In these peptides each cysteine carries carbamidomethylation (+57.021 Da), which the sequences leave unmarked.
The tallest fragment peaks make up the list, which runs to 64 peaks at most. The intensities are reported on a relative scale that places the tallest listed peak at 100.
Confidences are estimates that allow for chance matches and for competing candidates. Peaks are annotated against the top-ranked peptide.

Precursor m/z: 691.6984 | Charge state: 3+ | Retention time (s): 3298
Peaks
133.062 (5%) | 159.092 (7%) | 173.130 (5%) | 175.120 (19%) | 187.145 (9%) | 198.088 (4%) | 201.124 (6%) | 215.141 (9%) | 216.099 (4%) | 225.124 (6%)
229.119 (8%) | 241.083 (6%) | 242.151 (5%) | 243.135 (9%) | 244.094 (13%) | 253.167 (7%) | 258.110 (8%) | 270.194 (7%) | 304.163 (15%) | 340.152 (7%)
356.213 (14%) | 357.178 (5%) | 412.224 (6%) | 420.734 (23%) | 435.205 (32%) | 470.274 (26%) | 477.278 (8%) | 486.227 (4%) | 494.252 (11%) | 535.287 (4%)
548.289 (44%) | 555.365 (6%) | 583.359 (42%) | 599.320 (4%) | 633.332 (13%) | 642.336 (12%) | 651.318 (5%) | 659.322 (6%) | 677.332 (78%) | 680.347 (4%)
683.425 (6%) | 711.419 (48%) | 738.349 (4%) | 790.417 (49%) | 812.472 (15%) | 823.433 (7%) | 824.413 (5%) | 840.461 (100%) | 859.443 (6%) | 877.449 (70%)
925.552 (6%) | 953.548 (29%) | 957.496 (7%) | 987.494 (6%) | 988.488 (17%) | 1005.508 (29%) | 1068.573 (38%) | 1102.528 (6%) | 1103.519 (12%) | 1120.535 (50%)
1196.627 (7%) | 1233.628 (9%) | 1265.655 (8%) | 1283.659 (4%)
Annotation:
  175.120 y1 +R
  304.163 y2 +E
  435.205 y3 +M
  548.289 y4 +L
  677.332 y5 +E
  790.417 y6 +L
  877.449 y7 +S
  1005.508 y8 +Q
  1120.535 y9 +D
  1233.628 y10 +L
  270.194 b2 +LR
  470.274 b4 +AE
  583.359 b5 +I
  711.419 b6 +Q
  356.213 b6 2+
  840.461 b7 +E
  420.734 b7 2+
  953.548 b8 +L
  477.278 b8 2+
  1068.573 b9 +D
  1196.627 b10 +Q
  1283.659 b11 +S
  642.336 b11 2+
  659.322 y5-H2O
  859.443 y7-H2O
  987.494 y8-H2O
  988.488 y8-NH3
  494.252 y8-H2O 2+
  1102.528 y9-H2O
  1103.519 y9-NH3
  253.167 b2-NH3
  823.433 b7-NH3
  412.224 b7-NH3 2+
  1265.655 b11-H2O
  633.332 b11-H2O 2+
  555.365 a5
  683.425 a6
  925.552 a8
  173.130 int(SL-CO)
  198.088 int(QS-H2O)
  201.124 int(SL)
  215.141 int(EI-CO)
  216.099 int(QS)
  225.124 int(EI-H2O)
  229.119 int(LD)
  242.151 int(IQ)
  243.135 int(EI)
  244.094 int(DQ)
  258.110 int(QE)
  357.178 int(LDQ)
First choice: LRAEIQELDQSLELMER
How sure: 99%
Mods: none
Chemical formula: C87H149N25O31S
Theoretical neutral mass: 2072.0572 Da
Precursor mass error: +7.8 ppm
Matched intensity: 92%
Protein match: HAUS augmin-like complex subunit 5 (HAUS5, O94927)
Neutral mass: 2072.073 Da

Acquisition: The sample was obtained from Homo sapiens. The peptides come from proteins digested with trypsin. Dissociation method: HCD.